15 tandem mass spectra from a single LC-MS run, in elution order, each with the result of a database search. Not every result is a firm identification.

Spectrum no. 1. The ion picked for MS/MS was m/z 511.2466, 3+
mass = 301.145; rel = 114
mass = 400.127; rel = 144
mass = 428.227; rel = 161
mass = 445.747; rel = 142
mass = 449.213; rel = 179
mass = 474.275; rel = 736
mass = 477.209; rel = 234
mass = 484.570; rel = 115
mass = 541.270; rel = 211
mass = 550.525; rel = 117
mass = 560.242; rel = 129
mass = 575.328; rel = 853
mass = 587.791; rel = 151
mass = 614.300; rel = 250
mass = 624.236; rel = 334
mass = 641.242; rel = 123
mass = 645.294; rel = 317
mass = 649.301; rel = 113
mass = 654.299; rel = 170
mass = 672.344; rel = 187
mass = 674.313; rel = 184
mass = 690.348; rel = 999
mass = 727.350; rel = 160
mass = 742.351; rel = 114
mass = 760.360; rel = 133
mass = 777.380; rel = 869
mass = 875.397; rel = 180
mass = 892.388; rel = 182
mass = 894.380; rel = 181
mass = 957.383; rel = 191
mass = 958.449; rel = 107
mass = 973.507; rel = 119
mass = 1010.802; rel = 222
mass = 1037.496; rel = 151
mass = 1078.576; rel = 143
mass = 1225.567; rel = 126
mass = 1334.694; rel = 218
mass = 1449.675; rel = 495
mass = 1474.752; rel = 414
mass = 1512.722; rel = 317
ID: ELN(deam)HM(ox)LSDTGNRK [secure, 98%]
Fragment matches: 474.275 is y4+; 575.328 is y5+; 690.348 is y6+; 777.380 is y7+; 1037.496 is y9+; 645.294 is y11++; 957.383 is b8+; 672.344 is y6-H2O+; 760.360 is y7-NH3+; 477.209 is b4-H2O+; 624.236 is b5-H2O+; 400.127 is internal-N(deam)HM(ox)

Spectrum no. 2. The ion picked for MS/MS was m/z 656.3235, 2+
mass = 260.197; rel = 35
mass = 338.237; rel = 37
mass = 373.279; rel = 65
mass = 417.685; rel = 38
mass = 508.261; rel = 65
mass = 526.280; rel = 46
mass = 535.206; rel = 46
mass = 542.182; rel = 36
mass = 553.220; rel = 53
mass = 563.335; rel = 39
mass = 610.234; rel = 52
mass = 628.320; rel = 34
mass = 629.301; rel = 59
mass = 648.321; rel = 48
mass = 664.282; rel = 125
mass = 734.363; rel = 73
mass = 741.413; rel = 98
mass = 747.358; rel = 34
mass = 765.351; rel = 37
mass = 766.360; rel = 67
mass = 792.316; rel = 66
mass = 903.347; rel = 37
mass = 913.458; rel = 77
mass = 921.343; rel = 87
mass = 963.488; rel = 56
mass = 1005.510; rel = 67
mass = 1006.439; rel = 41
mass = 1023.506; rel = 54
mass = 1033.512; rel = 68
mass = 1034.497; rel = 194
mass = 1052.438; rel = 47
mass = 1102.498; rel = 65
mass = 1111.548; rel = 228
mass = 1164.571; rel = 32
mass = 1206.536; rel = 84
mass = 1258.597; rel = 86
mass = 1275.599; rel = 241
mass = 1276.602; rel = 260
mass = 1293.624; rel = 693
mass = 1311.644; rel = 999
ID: EAAEKEQELLK plus an aluminium ion in place of three protons (+23.958 Da), site not determined [uncertain, 40%] / another sequence or form [uncertain, 60%]
Fragment matches: 260.197 is y2+; 373.279 is y3+; 1111.548 is y9+; 553.220 is b5+; 1052.438 is b9+; 741.413 is y6-H2O+; 1023.506 is y8-NH3+; 1164.571 is y10-H2O+; 535.206 is b5-H2O+; 792.316 is b7-H2O+; 921.343 is b8-H2O+

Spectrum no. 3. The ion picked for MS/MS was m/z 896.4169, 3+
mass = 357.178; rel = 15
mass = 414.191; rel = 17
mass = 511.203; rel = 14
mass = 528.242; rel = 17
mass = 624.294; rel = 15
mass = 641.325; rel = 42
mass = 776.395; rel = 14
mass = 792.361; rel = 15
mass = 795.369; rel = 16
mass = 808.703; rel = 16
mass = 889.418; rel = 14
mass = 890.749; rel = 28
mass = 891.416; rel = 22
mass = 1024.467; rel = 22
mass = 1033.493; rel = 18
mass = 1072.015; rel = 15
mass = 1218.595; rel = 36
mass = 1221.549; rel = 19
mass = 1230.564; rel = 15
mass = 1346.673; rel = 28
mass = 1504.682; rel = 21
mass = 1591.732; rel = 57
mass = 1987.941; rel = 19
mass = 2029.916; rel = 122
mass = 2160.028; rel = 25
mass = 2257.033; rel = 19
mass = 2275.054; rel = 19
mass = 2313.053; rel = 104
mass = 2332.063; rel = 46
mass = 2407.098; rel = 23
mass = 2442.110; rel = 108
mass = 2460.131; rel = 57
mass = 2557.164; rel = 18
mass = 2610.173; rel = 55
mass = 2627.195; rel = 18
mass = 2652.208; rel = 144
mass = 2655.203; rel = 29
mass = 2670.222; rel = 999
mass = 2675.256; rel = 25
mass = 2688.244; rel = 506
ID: EVESM(ox)GAHLN(deam)AYSTREHTAYYIK [outside chance, 20%] / EVESM(ox)GAHLNAYSTREHTAYYIK as its M+1 isotope [outside chance, 15%] / another sequence or form [favoured, 65%]
Either deamidation, or the instrument picked a heavier isotope.
Fragment matches (best match): 641.325 is y10++; 2313.053 is y20-NH3+; 2442.110 is y21-NH3+; 1221.549 is y21-NH3++; 890.749 is precursor-NH3+++

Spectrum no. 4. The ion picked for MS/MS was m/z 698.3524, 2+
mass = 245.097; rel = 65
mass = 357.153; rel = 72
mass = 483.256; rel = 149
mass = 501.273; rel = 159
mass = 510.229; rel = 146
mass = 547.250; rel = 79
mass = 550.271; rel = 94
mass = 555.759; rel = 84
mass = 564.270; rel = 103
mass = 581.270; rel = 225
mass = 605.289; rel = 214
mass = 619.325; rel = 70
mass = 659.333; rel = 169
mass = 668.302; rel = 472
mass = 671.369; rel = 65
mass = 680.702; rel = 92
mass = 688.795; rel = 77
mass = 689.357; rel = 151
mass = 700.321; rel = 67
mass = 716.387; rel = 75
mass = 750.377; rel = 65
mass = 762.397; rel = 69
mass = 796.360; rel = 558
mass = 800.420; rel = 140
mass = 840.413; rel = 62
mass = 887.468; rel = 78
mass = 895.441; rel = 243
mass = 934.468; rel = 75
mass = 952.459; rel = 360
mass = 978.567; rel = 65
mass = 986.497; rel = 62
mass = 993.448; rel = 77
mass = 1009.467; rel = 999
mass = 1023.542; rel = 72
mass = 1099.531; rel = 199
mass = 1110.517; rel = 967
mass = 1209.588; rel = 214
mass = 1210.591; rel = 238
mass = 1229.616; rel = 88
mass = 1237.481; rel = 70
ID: SVVTGGVQSVM(diox)GSR [probable, 85%] / another sequence or form [outside chance, 15%]
Fragment matches: 581.270 is y5+; 668.302 is y6+; 796.360 is y7+; 895.441 is y8+; 952.459 is y9+; 1009.467 is y10+; 1110.517 is y11+; 555.759 is y11++; 1209.588 is y12+; 605.289 is y12++; 501.273 is b6+; 547.250 is y11-NH3++; 483.256 is b6-H2O+; 1210.591 is y12+ isotope

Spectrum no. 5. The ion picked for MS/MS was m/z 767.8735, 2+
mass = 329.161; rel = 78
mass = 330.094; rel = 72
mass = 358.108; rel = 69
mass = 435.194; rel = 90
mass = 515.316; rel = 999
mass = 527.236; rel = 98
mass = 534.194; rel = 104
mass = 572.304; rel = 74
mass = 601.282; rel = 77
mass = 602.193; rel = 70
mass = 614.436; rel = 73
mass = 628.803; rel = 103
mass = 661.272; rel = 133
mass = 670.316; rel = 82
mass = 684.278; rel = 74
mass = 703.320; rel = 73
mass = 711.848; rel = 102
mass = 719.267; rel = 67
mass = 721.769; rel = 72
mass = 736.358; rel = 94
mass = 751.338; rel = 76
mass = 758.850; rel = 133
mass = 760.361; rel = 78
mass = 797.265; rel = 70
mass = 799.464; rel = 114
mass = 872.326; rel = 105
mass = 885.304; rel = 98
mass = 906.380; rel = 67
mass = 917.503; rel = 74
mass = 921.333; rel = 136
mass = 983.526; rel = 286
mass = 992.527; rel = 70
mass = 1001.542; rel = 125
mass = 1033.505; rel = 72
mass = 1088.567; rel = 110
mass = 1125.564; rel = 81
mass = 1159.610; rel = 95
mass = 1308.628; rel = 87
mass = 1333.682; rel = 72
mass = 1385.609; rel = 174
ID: NNM(ox)ASW(ox)NAVPASIK [uncertain, 40%] / another sequence or form [uncertain, 60%]
Fragment matches: 515.316 is y5+; 799.464 is y8+; 1001.542 is y9+; 1088.567 is y10+; 1159.610 is y11+; 534.194 is b5+; 983.526 is y9-H2O+

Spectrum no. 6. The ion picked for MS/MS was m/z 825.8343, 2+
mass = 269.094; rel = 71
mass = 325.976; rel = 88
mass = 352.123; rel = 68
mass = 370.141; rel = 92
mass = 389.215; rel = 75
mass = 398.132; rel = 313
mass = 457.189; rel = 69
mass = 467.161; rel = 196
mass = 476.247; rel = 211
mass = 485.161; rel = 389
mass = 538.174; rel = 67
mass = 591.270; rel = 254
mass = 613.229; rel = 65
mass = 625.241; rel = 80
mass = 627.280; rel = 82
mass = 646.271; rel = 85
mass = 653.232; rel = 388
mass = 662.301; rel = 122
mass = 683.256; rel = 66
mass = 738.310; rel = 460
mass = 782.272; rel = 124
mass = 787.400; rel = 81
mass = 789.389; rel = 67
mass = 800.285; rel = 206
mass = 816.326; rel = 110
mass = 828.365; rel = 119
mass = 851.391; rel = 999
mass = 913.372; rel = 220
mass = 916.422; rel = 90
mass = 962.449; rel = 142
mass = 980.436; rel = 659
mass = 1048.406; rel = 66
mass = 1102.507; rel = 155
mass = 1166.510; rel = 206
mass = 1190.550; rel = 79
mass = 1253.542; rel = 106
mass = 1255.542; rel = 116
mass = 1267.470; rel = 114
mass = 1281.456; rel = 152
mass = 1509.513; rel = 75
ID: N(-nh3)NGESWELM(ox)DSAGNK [outside chance, 35%] / NN(-nh3)GESWELM(ox)DSAGNK [outside chance, 35%] / another sequence or form [outside chance, 30%]
Too few site-determining ions to place the modification firmly.
Fragment matches (best match): 389.215 is y4+; 476.247 is y5+; 591.270 is y6+; 738.310 is y7+; 851.391 is y8+; 980.436 is y9+; 1166.510 is y10+; 1253.542 is y11+; 627.280 is y11++; 398.132 is b4+; 485.161 is b5+; 800.285 is b7+; 913.372 is b8+; 787.400 is y8-CH4SO+; 467.161 is b5-H2O+; 653.232 is b6-H2O+; 782.272 is b7-H2O+

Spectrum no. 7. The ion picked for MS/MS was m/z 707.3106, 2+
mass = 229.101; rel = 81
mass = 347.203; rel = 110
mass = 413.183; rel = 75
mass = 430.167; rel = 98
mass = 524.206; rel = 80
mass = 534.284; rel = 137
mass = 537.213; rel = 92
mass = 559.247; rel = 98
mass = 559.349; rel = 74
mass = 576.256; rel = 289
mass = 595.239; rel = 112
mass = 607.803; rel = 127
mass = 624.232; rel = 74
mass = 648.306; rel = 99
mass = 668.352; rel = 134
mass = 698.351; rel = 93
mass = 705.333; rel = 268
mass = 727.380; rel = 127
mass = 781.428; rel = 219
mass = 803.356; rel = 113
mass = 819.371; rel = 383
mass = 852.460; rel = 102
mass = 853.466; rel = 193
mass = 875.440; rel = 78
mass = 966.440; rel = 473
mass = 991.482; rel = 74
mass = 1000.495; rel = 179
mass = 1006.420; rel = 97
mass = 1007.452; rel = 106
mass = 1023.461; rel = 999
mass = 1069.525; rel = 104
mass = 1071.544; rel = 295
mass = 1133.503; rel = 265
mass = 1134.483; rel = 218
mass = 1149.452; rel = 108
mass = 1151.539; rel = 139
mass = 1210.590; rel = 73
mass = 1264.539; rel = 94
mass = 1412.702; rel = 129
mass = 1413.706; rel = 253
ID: DFQGFNGDWTAR [secure, 99%]
Fragment matches: 347.203 is y3+; 648.306 is y5+; 705.333 is y6+; 819.371 is y7+; 966.440 is y8+; 1023.461 is y9+; 576.256 is y10++; 1133.503 is y10-H2O+; 1134.483 is y10-NH3+; 430.167 is b4-H2O+

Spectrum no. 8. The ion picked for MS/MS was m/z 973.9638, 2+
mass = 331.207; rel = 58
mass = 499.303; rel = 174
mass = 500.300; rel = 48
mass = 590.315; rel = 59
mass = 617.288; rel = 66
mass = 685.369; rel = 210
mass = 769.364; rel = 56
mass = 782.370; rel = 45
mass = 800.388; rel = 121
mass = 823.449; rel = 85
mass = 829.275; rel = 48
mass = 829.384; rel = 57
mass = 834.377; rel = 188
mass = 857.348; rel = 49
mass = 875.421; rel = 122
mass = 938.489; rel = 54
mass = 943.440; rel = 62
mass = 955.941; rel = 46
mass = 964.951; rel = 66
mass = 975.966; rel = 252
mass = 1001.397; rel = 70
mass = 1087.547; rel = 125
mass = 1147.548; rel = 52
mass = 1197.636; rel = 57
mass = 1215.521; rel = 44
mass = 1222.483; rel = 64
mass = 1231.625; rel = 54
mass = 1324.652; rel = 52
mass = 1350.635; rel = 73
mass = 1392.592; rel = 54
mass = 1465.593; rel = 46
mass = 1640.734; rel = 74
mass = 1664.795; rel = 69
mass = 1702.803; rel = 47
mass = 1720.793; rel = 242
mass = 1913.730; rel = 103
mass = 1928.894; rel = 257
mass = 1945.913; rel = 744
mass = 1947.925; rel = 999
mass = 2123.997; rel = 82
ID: ILQQDW(ox)SDLM(ox)ADPAGVR [outside chance, 35%] / another sequence or form [favoured, 65%]
Fragment matches: 331.207 is y3+; 499.303 is y5+; 685.369 is y7+; 1147.548 is y11+; 1720.793 is y15+; 800.388 is b6+; 782.370 is b6-H2O+; 964.951 is precursor-H2O++

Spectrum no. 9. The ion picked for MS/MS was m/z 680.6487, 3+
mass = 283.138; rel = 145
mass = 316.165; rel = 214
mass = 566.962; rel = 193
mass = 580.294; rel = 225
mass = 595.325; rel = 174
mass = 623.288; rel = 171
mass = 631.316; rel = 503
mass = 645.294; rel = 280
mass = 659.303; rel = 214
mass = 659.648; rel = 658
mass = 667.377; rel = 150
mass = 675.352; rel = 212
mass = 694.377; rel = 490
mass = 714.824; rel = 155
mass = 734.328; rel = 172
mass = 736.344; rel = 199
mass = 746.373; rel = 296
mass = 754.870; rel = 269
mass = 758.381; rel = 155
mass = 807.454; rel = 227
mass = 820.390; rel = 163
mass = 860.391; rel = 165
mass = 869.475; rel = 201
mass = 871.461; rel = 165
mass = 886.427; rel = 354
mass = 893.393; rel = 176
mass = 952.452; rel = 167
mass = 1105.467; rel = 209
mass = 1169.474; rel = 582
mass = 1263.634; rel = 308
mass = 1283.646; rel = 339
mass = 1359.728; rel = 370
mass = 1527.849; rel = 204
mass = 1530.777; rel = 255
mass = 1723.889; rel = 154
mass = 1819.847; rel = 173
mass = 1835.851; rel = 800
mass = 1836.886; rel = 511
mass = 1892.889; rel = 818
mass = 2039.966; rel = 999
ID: M(ox)GPTELLIEM(diox)EDWKGDK [outside chance, 25%] / M(ox)GPTELLIEMEDW(diox)KGDK [outside chance, 10%] / MGP(ox)TELLIEM(diox)EDWKGDK [outside chance, 5%] / another sequence or form [uncertain, 60%]
Too few site-determining ions to place the modification firmly.
Fragment matches (best match): 1169.474 is y9+; 754.870 is y12++; 1835.851 is y15+; 1892.889 is y16+; 645.294 is b6+; 758.381 is b7+; 871.461 is b8+; 860.391 is y7-NH3+; 694.377 is b7-CH4SO+

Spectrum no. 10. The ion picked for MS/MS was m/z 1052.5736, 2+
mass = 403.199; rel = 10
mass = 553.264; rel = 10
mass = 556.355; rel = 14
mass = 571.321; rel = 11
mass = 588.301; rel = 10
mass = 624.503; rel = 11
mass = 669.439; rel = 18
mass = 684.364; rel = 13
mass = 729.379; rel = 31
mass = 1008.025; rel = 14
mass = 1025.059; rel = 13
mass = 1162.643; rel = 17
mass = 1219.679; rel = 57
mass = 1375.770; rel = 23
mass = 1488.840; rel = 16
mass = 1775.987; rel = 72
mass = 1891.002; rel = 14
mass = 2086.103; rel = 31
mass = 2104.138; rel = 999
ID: VNN(deam)SSLIGVGYTQTLRPGVK [favoured, 70%] / VN(deam)NSSLIGVGYTQTLRPGVK [outside chance, 15%] / another sequence or form [outside chance, 15%]
Too few site-determining ions to place the modification firmly.
Fragment matches (best match): 556.355 is y5+; 669.439 is y6+; 1162.643 is y10+; 1219.679 is y11+; 1375.770 is y13+; 1488.840 is y14+; 1775.987 is y17+; 1891.002 is y18+; 729.379 is b7+; 2104.138 is precursor+

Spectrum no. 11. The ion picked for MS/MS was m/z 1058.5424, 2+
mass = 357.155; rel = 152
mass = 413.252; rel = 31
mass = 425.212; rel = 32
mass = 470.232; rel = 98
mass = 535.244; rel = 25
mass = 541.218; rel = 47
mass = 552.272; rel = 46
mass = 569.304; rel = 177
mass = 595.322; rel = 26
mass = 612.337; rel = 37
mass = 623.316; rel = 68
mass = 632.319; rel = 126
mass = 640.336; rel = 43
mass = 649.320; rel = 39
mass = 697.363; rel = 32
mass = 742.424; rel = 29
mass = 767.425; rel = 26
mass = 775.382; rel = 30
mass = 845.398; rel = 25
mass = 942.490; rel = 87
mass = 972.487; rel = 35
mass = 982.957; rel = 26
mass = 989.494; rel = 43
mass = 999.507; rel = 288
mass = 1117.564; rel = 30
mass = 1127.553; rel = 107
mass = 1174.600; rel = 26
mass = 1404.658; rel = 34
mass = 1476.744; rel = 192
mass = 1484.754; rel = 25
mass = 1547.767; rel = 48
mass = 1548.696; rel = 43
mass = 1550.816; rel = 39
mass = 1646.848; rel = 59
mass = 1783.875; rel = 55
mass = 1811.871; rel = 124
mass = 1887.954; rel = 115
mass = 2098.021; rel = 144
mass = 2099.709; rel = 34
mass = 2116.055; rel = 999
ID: no confident match

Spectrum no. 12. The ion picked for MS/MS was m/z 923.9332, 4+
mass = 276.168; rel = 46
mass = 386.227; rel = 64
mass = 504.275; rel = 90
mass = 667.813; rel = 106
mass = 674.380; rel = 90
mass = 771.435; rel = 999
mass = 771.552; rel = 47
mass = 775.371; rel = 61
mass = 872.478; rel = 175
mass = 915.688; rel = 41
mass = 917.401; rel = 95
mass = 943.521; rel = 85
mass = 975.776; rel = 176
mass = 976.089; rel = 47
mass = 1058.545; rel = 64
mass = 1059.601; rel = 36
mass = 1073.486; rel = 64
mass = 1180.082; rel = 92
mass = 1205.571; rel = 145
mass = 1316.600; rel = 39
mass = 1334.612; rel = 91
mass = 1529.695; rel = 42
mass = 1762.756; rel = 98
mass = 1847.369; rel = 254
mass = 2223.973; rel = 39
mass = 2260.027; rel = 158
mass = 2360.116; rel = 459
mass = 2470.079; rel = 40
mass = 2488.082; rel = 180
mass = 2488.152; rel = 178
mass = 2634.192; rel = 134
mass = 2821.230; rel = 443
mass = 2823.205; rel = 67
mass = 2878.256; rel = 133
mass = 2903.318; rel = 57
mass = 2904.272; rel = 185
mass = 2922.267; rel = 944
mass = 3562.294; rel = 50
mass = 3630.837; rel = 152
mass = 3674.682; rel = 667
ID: KNHEEEM(diox)KEFSNQVVGQVNVEM(ox)DATPGIDLTR [outside chance, 30%] / another sequence or form [favoured, 70%]
Fragment matches: 276.168 is y2+; 504.275 is y4+; 674.380 is y6+; 771.435 is y7+; 386.227 is y7++; 872.478 is y8+; 943.521 is y9+; 1058.545 is y10+; 1205.571 is y11+; 1334.612 is y12+; 667.813 is y12++; 1180.082 is y22++; 1762.756 is b14+; 1073.486 is b18++; 2260.027 is b19+; 2488.152 is b21+; 917.401 is b23+++; 2821.230 is b24+; 2922.267 is b25+; 1316.600 is y12-H2O+; 2904.272 is b25-H2O+; 1529.695 is b27-H2O++

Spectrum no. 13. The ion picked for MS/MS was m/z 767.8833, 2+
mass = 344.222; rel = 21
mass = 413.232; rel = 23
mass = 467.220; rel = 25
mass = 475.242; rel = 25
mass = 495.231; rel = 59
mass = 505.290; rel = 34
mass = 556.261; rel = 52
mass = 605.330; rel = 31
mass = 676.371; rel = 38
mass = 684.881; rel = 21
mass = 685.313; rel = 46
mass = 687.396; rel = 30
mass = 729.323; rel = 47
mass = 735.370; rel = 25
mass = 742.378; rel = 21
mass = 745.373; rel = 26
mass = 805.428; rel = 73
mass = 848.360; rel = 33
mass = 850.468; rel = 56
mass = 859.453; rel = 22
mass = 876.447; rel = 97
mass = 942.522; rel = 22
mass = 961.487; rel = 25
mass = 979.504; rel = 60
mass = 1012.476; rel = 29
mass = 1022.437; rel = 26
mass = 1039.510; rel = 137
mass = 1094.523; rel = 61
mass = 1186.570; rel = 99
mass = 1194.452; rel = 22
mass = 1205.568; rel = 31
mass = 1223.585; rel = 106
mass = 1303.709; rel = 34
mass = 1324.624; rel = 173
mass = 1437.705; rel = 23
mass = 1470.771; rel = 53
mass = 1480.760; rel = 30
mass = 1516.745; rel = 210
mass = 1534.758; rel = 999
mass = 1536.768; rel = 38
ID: PITEDEYLENALK [secure, 99%]
Fragment matches: 687.396 is y6+; 850.468 is y7+; 979.504 is y8+; 1094.523 is y9+; 1223.585 is y10+; 1324.624 is y11+; 1437.705 is y12+; 556.261 is b5+; 685.313 is b6+; 848.360 is b7+; 961.487 is y8-H2O+; 1205.568 is y10-H2O+; 1534.758 is precursor+

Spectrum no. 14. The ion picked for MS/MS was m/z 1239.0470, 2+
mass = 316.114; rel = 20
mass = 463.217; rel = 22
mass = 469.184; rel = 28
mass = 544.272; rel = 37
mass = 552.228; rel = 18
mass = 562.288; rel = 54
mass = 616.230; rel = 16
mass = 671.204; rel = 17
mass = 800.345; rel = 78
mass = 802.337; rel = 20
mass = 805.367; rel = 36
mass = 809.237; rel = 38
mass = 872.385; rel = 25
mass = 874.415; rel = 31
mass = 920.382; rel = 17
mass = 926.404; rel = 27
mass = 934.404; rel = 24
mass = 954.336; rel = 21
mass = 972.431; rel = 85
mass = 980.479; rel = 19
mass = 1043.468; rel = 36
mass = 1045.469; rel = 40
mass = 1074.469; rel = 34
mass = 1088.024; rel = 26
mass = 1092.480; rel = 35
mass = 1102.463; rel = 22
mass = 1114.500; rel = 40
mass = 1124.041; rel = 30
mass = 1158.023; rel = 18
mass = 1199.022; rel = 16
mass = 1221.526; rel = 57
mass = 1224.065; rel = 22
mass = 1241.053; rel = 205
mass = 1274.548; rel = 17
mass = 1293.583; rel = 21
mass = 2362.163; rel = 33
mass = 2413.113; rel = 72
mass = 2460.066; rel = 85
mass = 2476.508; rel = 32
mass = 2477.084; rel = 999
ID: SFVEVNEEGTEAAAATAAIM(ox)M(diox)MR [uncertain, 40%] / SFVEVNEEGTEAAAATAAIM(ox)MM(diox)R [uncertain, 40%] / another sequence or form [outside chance, 20%]
Too few site-determining ions to place the modification firmly.
Fragment matches (best match): 469.184 is y3+; 616.230 is y4+; 800.345 is y6+; 972.431 is y8+; 1043.468 is y9+; 1114.500 is y10+; 463.217 is b4+; 562.288 is b5+; 805.367 is b7+; 934.404 is b8+; 1092.480 is b10+; 1221.526 is b11+; 552.228 is y4-CH4SO+; 544.272 is b5-H2O+; 1074.469 is b10-H2O+; 1274.548 is b12-H2O+; 2477.084 is precursor+; 316.114 is internal-EEG

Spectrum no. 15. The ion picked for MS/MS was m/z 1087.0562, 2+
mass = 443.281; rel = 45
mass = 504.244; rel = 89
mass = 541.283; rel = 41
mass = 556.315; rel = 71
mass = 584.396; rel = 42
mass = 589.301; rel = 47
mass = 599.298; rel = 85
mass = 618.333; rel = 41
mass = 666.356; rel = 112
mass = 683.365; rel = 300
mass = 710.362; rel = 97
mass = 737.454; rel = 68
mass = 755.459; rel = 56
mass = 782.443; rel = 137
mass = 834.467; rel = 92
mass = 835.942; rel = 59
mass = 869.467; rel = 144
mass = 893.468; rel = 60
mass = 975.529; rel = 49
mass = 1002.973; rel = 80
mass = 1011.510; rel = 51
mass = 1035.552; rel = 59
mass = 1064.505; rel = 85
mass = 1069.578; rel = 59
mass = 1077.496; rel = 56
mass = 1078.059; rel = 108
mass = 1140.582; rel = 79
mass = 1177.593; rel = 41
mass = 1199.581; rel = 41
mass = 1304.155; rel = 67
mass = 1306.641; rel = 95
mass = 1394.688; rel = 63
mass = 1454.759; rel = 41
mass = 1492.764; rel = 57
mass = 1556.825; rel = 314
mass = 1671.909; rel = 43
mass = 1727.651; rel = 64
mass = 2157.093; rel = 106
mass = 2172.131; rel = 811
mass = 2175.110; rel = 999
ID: TSTVDLPIENQLLW(diox)QIDR [outside chance, 35%] / another sequence or form [favoured, 65%]
Fragment matches: 975.529 is y7+; 1556.825 is y12+; 599.298 is b6-H2O+; 1078.059 is precursor-H2O++

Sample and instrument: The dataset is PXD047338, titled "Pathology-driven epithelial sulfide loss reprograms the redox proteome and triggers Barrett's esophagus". Derived from Homo sapiens. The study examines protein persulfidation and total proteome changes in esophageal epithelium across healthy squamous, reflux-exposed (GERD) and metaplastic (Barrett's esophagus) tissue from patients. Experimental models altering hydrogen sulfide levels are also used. Biopsies lysed in HEN buffer with NBF-Cl; persulfidated proteins enriched (dimedone-based switch) or total proteome after methanol/chloroform precipitation; trypsin digestion, HLB desalting; nanoLC C18 gradient, timsTOF Pro 2 PASEF DDA; PEAKS Online. Conditions of this sample: material: esophageal biopsy. The digest was prepared with trypsin. The mass spectrometer used for acquisition was timsTOF Pro 2.